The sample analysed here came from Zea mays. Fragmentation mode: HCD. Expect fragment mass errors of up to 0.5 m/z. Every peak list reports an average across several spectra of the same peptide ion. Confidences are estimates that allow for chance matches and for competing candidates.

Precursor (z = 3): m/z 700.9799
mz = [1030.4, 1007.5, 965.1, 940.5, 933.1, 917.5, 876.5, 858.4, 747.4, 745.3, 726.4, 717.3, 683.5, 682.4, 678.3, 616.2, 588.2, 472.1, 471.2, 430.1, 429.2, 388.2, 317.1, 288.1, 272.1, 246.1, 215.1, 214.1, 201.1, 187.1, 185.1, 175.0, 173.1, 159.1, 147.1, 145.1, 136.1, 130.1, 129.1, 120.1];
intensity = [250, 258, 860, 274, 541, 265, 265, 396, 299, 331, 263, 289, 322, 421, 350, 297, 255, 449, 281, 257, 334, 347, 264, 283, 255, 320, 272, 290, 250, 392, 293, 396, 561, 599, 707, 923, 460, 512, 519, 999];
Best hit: ATGEEYHELMEEFM(ox)AAVK, high, 95%
Mods: oxidation on M14; Elemental formula: C91H137N21O32S2; Calculated monoisotopic mass: 2099.9180 Da; Bonds covered: 9 of 17
Fragment annotation: 120.1 (imm(F)); 145.1 (a2); 965.1 (y16++); 147.1 (y1); 159.1 (y3++); 173.1 (b2); 129.1 (y1-H2O); 136.1 (imm(Y)); 682.4 (y6); 388.2 (y4); 246.1 (y2); 717.3 (y12-NH3++ or y12-H2O++); 471.2 (y8++ or b5-NH3); 940.5 (y8); 917.5 (b8); 317.1 (y3); 1030.4 (b9)